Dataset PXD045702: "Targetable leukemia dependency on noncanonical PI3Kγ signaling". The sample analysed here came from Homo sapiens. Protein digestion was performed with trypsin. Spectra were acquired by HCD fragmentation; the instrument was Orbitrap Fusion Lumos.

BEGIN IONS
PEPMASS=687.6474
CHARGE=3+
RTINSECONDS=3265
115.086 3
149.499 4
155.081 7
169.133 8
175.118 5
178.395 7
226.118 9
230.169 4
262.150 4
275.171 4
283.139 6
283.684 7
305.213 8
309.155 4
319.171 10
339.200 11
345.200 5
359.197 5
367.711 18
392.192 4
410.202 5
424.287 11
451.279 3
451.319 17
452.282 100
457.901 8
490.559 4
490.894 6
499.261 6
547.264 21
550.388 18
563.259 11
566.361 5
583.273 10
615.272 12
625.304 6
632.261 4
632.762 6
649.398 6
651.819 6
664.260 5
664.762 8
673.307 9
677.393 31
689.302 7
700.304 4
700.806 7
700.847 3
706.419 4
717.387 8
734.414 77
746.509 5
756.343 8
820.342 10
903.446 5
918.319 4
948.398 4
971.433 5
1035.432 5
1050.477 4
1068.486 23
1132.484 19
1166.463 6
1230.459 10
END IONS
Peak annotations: 155.081 int(GP), 175.118 y(1), 226.118 int(PQ), 262.150 y(2), 283.139 int(PQG), 305.213 cleaved tag, 319.171 y(3), 410.202 int(PPSQ), 424.287 a(1), 452.282 b(1), 547.264 y(5), 615.272 y(12)-H3PO4²⁺, 632.261 y(12)-CH4SO²⁺, 632.762 y(12)-CH4SO²⁺ isotope, 649.398 a(3), 664.260 y(12)²⁺, 664.762 y(12)²⁺ isotope, 673.307 y(7)-H3PO4, 677.393 b(3), 706.419 a(4), 717.387 b(4)-NH3, 734.414 b(4), 756.343 y(15)-H3PO4²⁺, 820.342 y(8)-H3PO4, 918.319 y(8), 948.398 y(9)-H3PO4, 1035.432 y(10)-H3PO4, 1132.484 y(11)-H3PO4, 1166.463 y(11)-CH4SO, 1230.459 y(11)
Proposed peptide: (+304.21)-FPQGPPSQM(+15.99)GS(+79.97)PMGSR
Confidence in the match: low
Other possibilities: (+304.21)-FPQGPPSQMGS(+79.97)PM(+15.99)GSR, low
Same sequence; the site is what is uncertain.
Organism: Homo sapiens
Observed mass: 2059.920 Da